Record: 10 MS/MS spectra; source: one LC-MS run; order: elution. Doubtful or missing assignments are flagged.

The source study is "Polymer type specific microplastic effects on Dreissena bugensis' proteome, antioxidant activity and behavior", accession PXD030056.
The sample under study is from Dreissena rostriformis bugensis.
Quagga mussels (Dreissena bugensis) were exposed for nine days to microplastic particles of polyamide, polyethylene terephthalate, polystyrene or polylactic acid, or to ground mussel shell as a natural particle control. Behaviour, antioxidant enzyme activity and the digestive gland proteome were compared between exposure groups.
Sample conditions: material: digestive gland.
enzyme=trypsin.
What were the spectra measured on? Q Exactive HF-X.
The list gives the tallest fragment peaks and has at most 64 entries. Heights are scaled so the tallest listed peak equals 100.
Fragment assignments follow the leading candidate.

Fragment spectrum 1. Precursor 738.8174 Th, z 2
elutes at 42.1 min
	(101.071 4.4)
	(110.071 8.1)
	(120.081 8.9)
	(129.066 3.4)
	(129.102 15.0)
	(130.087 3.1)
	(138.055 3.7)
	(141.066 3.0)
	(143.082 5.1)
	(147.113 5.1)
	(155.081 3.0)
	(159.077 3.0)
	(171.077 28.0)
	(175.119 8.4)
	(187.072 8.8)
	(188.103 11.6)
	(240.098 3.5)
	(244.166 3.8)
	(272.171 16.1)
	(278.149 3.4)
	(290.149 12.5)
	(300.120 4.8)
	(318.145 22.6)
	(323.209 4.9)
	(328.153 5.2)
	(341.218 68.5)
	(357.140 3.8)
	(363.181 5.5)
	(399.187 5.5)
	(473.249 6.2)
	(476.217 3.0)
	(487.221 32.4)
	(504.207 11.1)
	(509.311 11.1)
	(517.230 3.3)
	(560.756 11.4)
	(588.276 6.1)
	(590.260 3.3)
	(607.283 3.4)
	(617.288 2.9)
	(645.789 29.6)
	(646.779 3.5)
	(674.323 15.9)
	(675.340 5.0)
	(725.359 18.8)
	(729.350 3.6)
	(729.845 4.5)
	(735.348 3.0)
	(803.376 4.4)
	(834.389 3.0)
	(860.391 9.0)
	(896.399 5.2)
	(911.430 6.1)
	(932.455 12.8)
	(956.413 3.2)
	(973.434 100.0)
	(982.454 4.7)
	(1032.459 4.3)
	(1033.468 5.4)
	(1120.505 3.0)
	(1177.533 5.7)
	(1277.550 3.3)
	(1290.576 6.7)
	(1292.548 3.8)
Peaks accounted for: immonium Q (101.071), immonium F (120.081), int(P(ox)G-CO) (143.082), a(2) (159.077), int(P(ox)G) (171.077), y(1) (175.119), b(2) (187.072), b(3) (300.120), int(P(ox)GF) (318.145), b(4) (357.140), y(4) (473.249), a(5) (476.217), y(10)^2 (487.221), b(5) (504.207), y(11)^2 (560.756), y(13)^2 (645.789), y(7) (674.323), y(8) (803.376), y(9) (860.391), y(10)-NH3 (956.413), y(10) (973.434), y(11) (1120.505), y(12) (1177.533), y(13) (1290.576)
Putative peptide: GEP(ox)GFP(ox)GEGGSP(ox)GQR 75%; alternatively something else 25%

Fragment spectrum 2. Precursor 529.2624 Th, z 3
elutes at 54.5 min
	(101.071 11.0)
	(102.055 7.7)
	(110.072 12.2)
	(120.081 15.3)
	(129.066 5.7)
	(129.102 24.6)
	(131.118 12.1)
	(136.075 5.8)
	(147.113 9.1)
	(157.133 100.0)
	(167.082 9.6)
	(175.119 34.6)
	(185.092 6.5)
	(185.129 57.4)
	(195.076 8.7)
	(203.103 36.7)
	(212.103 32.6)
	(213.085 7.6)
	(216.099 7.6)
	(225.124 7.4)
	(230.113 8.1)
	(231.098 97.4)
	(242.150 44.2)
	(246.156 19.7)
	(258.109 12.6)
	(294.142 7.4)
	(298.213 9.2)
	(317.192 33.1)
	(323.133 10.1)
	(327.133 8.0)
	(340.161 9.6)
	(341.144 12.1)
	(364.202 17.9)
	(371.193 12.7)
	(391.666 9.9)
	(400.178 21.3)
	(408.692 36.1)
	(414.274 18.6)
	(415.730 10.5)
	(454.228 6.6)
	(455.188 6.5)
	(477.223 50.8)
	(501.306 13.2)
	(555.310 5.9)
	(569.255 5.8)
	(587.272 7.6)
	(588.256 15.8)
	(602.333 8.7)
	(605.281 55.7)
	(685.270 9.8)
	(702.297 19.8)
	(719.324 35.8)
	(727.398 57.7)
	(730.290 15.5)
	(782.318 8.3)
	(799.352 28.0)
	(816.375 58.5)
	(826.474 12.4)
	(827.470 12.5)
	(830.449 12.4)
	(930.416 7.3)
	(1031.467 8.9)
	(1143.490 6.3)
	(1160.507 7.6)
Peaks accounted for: immonium Q (101.071), immonium E (102.055), a(2) (157.133), y(1) (175.119), b(2) (185.129), int(ET-CO) (203.103), int(NP) (212.103), int(ET-H2O) (213.085), int(TN) (216.099), int(QE-CO) (230.113), int(ET) (231.098), int(LQ) (242.150), y(2) (246.156), int(QE) (258.109), b(3) (298.213), y(3) (317.192), int(LQE) (371.193), y(7)-NH3^2 (400.178), y(7)^2 (408.692), b(5) (555.310), y(5)-NH3 (588.256), y(5) (605.281), y(6)-NH3 (702.297), y(6) (719.324), y(7)-NH3 (799.352), y(7) (816.375), y(8) (930.416), y(9) (1031.467), y(10)-NH3 (1143.490), y(10) (1160.507)
Putative peptide: AILQETNPNNC(pam)AAR 75%; alternatively something else 25%

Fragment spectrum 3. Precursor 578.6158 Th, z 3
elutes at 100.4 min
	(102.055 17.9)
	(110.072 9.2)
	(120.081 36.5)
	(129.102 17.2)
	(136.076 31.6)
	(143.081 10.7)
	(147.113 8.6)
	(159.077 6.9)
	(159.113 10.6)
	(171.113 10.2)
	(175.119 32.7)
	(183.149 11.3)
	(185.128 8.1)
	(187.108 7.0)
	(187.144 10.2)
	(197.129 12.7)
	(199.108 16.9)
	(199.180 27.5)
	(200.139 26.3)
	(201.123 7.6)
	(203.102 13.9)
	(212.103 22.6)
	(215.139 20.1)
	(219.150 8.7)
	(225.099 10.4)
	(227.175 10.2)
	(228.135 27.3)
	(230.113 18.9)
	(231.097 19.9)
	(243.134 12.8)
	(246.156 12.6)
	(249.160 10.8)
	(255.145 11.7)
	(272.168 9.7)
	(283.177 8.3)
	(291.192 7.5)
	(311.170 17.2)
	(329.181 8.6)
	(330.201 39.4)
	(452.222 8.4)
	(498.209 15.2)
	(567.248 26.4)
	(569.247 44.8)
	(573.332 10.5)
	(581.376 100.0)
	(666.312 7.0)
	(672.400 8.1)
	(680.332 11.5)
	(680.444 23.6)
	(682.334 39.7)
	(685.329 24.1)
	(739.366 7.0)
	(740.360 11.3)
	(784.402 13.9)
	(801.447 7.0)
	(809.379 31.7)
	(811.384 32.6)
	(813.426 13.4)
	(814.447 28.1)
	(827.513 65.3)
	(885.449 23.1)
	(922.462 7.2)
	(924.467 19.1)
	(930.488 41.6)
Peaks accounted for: immonium E (102.055), immonium H (110.072), immonium Y (136.076), y(1) (175.119), b(2) (225.099), b(4) (452.222), y(3) (498.209), b(5) (567.248), y(4) (569.247), b(6) (680.332), y(5) (682.334), b(7) (809.379), y(6) (811.384), b(8) (922.462), y(7) (924.467)
Putative peptide: SHNLDLELEIAC(cam)YR picked at isotope +1 99%

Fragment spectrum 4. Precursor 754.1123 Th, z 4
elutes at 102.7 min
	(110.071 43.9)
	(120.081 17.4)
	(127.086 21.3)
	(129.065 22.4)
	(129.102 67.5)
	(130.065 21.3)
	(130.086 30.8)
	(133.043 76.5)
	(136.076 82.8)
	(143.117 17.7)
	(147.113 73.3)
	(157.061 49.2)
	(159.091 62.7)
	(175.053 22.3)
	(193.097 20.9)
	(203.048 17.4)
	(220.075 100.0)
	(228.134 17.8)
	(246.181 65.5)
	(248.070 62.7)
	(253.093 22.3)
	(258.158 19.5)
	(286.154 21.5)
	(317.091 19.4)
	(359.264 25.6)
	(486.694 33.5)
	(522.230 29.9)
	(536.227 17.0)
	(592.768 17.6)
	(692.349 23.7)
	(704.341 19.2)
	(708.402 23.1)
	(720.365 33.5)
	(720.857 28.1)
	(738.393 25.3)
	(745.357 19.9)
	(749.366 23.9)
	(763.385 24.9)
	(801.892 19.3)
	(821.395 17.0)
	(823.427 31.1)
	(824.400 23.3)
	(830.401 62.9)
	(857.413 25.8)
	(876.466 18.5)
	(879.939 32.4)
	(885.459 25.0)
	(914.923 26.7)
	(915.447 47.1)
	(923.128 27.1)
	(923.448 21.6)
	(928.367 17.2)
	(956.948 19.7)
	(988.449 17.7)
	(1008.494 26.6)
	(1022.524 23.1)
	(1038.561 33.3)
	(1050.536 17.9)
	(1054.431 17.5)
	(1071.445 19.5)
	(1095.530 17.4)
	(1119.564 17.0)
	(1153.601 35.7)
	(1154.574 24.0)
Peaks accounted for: -
Putative peptide: unknown

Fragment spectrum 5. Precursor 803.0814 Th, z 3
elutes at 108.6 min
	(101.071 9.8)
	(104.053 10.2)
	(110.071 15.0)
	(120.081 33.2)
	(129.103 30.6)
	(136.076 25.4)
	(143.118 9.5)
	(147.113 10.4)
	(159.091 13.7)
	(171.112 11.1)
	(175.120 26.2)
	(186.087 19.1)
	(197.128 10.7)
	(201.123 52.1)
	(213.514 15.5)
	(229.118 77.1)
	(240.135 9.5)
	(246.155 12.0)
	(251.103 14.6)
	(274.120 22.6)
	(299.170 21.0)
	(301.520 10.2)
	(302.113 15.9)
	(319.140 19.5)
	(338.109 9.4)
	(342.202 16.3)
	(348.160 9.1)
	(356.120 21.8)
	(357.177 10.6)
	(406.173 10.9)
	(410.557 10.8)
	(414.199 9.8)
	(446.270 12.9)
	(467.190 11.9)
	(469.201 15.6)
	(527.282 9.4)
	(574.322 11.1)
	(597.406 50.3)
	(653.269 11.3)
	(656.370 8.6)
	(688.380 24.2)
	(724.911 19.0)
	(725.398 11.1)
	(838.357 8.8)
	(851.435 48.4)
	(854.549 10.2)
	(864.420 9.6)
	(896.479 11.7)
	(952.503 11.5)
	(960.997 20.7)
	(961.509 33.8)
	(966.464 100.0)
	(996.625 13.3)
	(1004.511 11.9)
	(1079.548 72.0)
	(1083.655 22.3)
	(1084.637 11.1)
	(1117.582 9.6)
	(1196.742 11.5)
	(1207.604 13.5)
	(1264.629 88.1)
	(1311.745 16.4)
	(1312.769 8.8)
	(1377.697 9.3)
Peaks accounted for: immonium H (110.071), y(1) (175.120), b(5)-NH3 (356.120), int(NIE) (357.177), int(GNIE) (414.199), b(6)-NH3 (469.201), y(5) (597.406), y(13)^2 (724.911), y(7) (854.549), y(16)^2 (896.479), y(17)-NH3^2 (952.503), y(17)^2 (960.997), y(9) (996.625), y(10) (1083.655), y(11) (1196.742), y(12) (1311.745)
Putative peptide: GGSGNIEDDLHDLSAAEKPLVLR picked at isotope +1 90%

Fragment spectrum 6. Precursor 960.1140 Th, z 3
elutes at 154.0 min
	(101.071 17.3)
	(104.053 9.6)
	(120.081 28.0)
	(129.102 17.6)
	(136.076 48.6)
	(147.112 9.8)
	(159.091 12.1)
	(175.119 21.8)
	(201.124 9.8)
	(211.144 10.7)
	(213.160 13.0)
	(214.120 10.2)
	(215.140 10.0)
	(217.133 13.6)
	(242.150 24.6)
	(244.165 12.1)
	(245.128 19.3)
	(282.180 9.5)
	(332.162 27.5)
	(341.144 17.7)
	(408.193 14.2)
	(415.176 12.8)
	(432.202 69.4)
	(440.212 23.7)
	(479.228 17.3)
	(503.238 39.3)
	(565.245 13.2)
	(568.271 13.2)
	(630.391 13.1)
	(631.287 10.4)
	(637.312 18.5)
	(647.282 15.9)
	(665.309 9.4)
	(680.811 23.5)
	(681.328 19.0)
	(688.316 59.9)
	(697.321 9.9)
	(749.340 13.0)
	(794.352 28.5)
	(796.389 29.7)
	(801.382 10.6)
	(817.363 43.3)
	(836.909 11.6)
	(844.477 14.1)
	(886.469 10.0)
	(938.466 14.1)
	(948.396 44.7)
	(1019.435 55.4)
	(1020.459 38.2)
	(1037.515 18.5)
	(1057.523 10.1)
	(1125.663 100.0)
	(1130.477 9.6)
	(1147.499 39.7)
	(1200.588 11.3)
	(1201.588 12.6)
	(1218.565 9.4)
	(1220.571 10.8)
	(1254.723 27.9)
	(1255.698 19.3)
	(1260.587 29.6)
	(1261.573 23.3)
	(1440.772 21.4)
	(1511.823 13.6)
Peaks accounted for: a(2) (101.071), immonium M (104.053), immonium Y (136.076), y(1) (175.119), int(IP) (211.144), int(VL) (213.160), int(NV) (214.120), b(3) (242.150), int(PGDA) (341.144), y(3)-NH3 (415.176), y(3) (432.202), int(PGDAV) (440.212), y(4) (503.238), y(10)-H2O^2 (565.245), int(PGDAVQ) (568.271), y(5) (631.287), y(6) (688.316), y(7) (817.363), b(10) (938.466), y(8) (948.396), y(9) (1019.435), b(11) (1037.515), y(10)-NH3 (1130.477), y(10) (1147.499), b(12) (1200.588), b(12) M+1 (1201.588), y(11) (1260.587), y(23)-NH3^2 (1261.573)
Putative peptide: AGIPGDAVQEVYM(ox)GNVLQAMEGQAPC(cam)R picked at isotope +1 80%; alternatively AGIPGDAVQEVYM(ox)GN(deam)VLQAMEGQAPC(cam)R 10%

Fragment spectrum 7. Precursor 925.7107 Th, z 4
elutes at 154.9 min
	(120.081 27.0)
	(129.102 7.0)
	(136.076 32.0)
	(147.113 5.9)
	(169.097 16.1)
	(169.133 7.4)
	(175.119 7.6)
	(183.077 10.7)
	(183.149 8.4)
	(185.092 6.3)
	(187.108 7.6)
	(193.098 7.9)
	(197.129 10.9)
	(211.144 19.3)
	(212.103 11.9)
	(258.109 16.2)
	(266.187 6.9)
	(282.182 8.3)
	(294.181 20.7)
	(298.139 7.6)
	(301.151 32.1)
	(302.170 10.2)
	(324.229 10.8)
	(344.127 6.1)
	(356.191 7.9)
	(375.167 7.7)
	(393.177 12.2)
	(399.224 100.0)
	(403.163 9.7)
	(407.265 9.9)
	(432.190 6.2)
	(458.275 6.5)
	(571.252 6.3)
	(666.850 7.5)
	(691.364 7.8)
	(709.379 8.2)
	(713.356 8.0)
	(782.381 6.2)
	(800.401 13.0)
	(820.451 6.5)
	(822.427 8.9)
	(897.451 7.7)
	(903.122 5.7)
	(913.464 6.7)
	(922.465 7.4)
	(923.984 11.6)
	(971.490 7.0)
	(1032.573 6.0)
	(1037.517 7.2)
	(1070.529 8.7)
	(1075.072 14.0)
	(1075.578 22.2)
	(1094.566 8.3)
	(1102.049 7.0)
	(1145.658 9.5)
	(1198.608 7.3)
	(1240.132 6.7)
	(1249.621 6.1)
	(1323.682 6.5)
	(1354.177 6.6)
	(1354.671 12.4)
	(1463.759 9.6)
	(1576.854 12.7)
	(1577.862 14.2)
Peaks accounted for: immonium F (120.081), y(1)-H2O (129.102), immonium Y (136.076), y(1) (147.113), b(2)-H2O (183.077), b(3) (258.109), int(PAI) (282.182), int(PIL) (324.229), int(PMN(deam)) (344.127), b(4)-H2O (403.163), y(3) (407.265), b(6)-H2O (571.252), y(7) (820.451), y(23)^3 (903.122), y(15)^2 (913.464), y(18)^2 (1075.072), y(18)^2 M+1 (1075.578), y(21)^2 (1240.132), y(11) (1323.682), y(23)^2 (1354.177), y(23)^2 M+1 (1354.671)
Putative peptide: EAGYPAIGFSPMN(deam)NTPILLHDHNEFLNEAVFLK 45%; alternatively EAGYPAIGFSPMNN(deam)TPILLHDHNEFLNEAVFLK 40%; alternatively something else 15%
The doubt is over which residue is modified.

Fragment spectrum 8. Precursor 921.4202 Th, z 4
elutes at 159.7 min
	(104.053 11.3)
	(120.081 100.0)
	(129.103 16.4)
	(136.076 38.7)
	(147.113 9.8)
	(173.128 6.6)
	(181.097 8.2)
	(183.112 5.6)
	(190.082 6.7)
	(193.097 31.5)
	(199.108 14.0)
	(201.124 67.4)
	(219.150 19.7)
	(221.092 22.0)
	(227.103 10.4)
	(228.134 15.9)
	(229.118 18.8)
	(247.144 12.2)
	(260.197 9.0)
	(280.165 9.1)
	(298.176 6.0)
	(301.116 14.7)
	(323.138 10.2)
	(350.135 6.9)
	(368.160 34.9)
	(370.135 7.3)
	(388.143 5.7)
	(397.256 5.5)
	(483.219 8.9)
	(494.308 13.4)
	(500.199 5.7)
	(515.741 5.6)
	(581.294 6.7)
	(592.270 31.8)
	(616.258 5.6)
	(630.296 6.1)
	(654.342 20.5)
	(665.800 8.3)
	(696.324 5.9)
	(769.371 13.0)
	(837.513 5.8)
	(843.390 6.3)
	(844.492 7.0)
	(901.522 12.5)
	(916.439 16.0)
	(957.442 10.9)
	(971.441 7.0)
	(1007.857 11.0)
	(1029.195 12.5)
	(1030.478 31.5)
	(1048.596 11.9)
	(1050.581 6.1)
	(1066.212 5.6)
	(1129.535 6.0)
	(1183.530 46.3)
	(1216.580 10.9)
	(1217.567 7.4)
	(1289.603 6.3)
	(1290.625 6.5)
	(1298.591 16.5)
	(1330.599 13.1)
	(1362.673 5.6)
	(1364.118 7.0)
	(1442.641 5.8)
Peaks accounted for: immonium M (104.053), immonium F (120.081), y(1)-H2O (129.103), y(1) (147.113), int(PE-CO) (199.108), a(2) (201.124), int(PE) (227.103), int(AGV) (228.134), b(2) (229.118), y(2) (260.197), int(N(deam)GQ) (301.116), int(FDS) (350.135), y(3) (397.256), y(4) (494.308), int(PESAD) (500.199), y(8)^2 (515.741), b(6) (616.258), y(5) (654.342), y(6) (769.371), y(7) (916.439), y(8) (1030.478), y(9) (1129.535), y(10) (1216.580), y(22)^2 (1298.591), y(23)^2 (1364.118)
Putative peptide: DIN(deam)GQSIAGVMPESADKVEDFFDSVNFDC(cam)PHLK 80%; alternatively DINGQ(deam)SIAGVMPESADKVEDFFDSVNFDC(cam)PHLK 5%; alternatively something else 15%
The doubt is over which residue is modified.

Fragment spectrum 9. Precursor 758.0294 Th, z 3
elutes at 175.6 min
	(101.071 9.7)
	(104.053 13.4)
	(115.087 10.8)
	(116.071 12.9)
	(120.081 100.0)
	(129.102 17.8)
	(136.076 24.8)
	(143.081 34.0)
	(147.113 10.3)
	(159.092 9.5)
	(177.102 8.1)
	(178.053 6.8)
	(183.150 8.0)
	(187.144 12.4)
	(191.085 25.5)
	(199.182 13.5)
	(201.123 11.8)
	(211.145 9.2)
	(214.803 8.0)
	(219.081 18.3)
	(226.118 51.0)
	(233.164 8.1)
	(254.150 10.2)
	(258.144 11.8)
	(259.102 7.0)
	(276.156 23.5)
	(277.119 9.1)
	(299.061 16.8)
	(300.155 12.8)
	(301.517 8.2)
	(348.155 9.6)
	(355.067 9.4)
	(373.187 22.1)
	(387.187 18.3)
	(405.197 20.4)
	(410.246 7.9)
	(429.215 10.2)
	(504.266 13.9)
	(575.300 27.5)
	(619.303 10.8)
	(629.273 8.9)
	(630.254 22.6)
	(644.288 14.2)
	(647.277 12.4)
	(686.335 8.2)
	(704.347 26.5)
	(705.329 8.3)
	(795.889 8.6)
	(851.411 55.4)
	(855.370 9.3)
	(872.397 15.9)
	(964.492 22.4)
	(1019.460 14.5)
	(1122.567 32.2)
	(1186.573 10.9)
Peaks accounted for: immonium Q (101.071), immonium M (104.053), immonium F (120.081), y(1)-H2O (129.102), y(1) (147.113), int(LP-CO) (183.150), a(2) (191.085), int(LP) (211.145), b(2) (219.081), int(PQ) (226.118), y(2)-H2O (258.144), int(GNS) (259.102), y(2) (276.156), int(FE) (277.119), int(EAV) (300.155), int(FEA) (348.155), int(PQF) (373.187), y(3)-H2O (387.187), y(3) (405.197), y(4) (504.266), y(5) (575.300), b(7)-H2O (629.273), b(7)-NH3 (630.254), b(7) (647.277), y(6)-H2O (686.335), y(6) (704.347), y(7) (851.411), b(9)-NH3 (855.370), b(9) (872.397), y(8) (964.492), b(10) (1019.460), y(10) (1122.567)
Putative peptide: SMGNSGLPQFMGTIFEAVQ(deam)EK 99%

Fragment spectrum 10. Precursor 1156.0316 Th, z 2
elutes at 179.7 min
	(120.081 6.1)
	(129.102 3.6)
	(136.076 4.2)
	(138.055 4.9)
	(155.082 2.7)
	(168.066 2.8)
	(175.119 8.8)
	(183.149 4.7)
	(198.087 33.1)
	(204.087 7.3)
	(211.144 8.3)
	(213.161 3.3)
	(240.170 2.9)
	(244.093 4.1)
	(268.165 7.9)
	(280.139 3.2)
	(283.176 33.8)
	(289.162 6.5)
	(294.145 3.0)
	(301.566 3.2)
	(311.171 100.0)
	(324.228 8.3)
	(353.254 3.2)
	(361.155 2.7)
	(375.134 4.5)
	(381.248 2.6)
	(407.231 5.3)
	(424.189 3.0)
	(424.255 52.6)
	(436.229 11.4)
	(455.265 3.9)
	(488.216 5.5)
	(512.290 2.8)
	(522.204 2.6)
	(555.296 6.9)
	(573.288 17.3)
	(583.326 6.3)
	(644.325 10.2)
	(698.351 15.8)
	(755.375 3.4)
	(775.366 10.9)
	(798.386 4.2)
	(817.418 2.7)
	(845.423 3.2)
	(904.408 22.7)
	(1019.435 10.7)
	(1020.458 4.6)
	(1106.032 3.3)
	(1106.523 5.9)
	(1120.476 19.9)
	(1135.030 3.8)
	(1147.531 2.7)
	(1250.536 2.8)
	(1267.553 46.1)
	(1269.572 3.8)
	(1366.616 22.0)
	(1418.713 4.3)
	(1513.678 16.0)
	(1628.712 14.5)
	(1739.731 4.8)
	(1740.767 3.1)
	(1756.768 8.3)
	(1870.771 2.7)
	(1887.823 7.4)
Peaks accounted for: immonium F (120.081), y(1) (175.119), int(PL-CO) (183.149), b(2) (198.087), int(PL) (211.144), int(QD) (244.093), a(3) (283.176), y(2) (289.162), b(3) (311.171), int(PLL) (324.228), int(MQD) (375.134), b(4) (424.255), y(3) (436.229), int(PLLM) (455.265), int(LMQD) (488.216), int(MQDF) (522.204), b(5) (555.296), y(4) (573.288), int(PLLMQ) (583.326), y(5) (644.325), int(PLLMQD) (698.351), y(6) (775.366), b(7) (798.386), y(7) (904.408), y(8) (1019.435), y(18)^2 (1106.032), y(9) (1120.476), precursor-NH3^2 (1147.531), y(10)-NH3 (1250.536), y(10) (1267.553), y(11) (1366.616), y(12) (1513.678), y(13) (1628.712), y(14)-NH3 (1739.731), y(14) (1756.768), y(15)-NH3 (1870.771), y(15) (1887.823)
Putative peptide: (carb)-GPLLMQDFVFTDEMAHFNR 90%